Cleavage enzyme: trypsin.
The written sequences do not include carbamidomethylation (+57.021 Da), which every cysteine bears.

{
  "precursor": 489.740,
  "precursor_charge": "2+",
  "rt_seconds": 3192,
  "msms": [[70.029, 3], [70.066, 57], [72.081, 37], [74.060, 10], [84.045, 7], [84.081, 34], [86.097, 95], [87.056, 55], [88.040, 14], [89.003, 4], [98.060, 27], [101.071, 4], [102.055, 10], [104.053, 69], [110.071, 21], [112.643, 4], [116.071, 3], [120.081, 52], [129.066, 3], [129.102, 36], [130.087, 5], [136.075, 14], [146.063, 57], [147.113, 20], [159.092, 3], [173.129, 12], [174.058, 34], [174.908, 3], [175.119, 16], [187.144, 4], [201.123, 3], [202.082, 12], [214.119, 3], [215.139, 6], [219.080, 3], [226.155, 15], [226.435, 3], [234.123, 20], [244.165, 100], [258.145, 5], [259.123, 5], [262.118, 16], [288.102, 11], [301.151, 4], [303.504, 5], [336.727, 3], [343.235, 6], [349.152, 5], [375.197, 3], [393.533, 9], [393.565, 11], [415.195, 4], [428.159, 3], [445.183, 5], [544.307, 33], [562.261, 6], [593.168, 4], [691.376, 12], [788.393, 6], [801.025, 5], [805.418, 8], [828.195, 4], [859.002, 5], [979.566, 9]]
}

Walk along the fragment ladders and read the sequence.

Neutral precursor mass: 977.465 Da, from m/z 489.740 at charge 2+.

Here is the y series, read from the C-terminus and starting from water plus a proton (19.018):
y1 147.113: +128.095 = K
y2 244.165: +97.052 = P
y3 343.235: +99.070 = V
y5 544.307: +201.072 = a gap, perhaps N + S
y6 691.376: +147.069 = F
y7 805.418: +114.042 = N
Whole peptide (MH+) minus the last y ion: 173.05 = M with the terminal +42.01

b series, N-terminal end first, starting from the mass of a proton (1.007):
b1 174.058: +173.051 = M with the terminal +42.01
b2 288.102: +114.044 = N

Together the steps give (ac)-MNF{201.072}VPK, with each open stretch written as its mass.

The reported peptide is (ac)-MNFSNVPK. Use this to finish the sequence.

Gap 201.072 -> SN (201.075)
Calculated mass 977.464 Da; observed 977.465 Da.

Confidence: 0.99
Labelled peaks: 70.066: imm(P), 72.081: imm(V), 84.081: imm(K-NH3), 87.056: imm(N), 104.053: imm(M), 120.081: imm(F), 129.102: y1-H2O+, 130.087: y1-NH3+, 146.063: a1+, 147.113: y1+, 174.058: b1+, 202.082: internal-SN, 214.119: internal-NV, 226.155: y2-H2O+, 234.123: internal-NF-CO, 244.165: y2+, 262.118: internal-NF, 288.102: b2+, 301.151: internal-SNV, 343.235: y3+, 349.152: internal-NFS, 544.307: y5+, 691.376: y6+, 788.393: y7-NH3+, 805.418: y7+